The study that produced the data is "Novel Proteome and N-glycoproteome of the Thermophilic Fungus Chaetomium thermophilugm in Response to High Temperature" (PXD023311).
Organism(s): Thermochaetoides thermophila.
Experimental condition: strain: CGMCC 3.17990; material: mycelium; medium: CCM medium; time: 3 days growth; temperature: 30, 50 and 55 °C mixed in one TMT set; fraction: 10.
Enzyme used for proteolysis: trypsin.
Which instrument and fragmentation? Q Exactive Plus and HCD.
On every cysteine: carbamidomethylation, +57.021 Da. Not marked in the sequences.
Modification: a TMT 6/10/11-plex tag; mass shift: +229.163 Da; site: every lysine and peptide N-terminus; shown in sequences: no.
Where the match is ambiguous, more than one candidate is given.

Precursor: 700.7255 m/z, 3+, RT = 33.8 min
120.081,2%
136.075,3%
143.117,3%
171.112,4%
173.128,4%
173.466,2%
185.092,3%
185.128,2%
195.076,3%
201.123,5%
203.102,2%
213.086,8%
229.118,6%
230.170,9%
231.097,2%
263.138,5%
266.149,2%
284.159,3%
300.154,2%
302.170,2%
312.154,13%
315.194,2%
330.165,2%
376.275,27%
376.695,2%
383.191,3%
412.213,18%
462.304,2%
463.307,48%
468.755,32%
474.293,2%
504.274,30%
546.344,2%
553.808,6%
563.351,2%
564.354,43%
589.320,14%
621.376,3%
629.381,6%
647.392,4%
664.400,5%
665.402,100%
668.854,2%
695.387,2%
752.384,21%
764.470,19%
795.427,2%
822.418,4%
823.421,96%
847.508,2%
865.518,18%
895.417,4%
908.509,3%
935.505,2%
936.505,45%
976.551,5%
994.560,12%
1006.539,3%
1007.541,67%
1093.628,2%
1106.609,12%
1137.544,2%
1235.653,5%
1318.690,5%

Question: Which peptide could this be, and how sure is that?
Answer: MLDYALAVETVTTSK - firm

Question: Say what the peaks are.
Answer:
ion	m/z
y1	376.275
y2	463.307
y3	564.354
y4	665.402
y5	764.470
y6	865.518
y7	994.560
y8	1093.628
b2	474.293
b3	589.320
b4	752.384
b5	823.421
b6	936.505
b7	1007.541
b8	1106.609
b9	1235.653
y3-H2O	546.344
y4-H2O	647.392
y6-H2O	847.508
y7-H2O	976.551
b10-H2O	1318.690
a5	795.427
a6	908.509
int AV-CO	143.117
int AV	171.112
int TV-CO	173.128
int TT-H2O	185.092
int AL	185.128
int TV	201.123
int TT	203.102
int ET-H2O	213.086
int LD	229.118
int ET	231.097
int TVT-H2O	284.159
int AVE	300.154
int TVT	302.170
int VET-H2O	312.154
int VET	330.165
imm. Y	136.075
whole tag	230.170